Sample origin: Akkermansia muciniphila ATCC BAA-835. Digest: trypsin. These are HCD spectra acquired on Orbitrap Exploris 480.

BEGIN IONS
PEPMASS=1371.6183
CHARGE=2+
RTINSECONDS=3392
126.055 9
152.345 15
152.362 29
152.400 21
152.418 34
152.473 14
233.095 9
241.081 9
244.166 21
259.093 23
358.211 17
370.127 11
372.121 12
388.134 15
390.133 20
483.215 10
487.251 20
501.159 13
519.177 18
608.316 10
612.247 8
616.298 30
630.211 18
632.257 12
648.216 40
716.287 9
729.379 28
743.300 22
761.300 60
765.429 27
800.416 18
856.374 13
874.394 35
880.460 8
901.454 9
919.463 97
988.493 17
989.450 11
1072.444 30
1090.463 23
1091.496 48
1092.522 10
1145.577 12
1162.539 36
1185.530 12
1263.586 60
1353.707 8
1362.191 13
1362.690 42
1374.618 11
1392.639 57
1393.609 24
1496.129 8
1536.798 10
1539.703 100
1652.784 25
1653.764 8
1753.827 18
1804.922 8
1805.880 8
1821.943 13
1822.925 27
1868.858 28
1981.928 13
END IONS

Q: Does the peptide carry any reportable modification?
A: No modifications to list.

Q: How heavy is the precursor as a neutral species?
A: In daltons, 2741.222, from (m/z − 1.00728) × 2.

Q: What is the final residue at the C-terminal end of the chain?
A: Lysine, written K.

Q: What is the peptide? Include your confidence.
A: EMEEELLDTLFETACSTALEENPK, 0.98

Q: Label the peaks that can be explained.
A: y14 at 1539.703, b6 at 761.300, y12 at 1263.586, y13 at 1392.639, y10 at 1091.496, b5 at 648.216, y11 at 1162.539, b7 at 874.394, b9-H2O at 1072.444, y5 at 616.298, y17 at 1868.858, y6 at 729.379, y15 at 1652.784, int(EE) at 259.093, b9 at 1090.463, b6-H2O at 743.300, y2 at 244.166, b3 at 390.133, y4 at 487.251, b5-H2O at 630.211, b4 at 519.177, y16 at 1753.827, y7 at 800.416, y9 at 988.493, y3 at 358.211, int(EEE) at 388.134, b7-H2O at 856.374, y18 at 1981.928, b4-H2O at 501.159, b10-H2O at 1185.530, b3-H2O at 372.121, y13-H2O at 1374.618, int(EEE-H2O) at 370.127, y8 at 901.454, int(EE-H2O) at 241.081, a2 at 233.095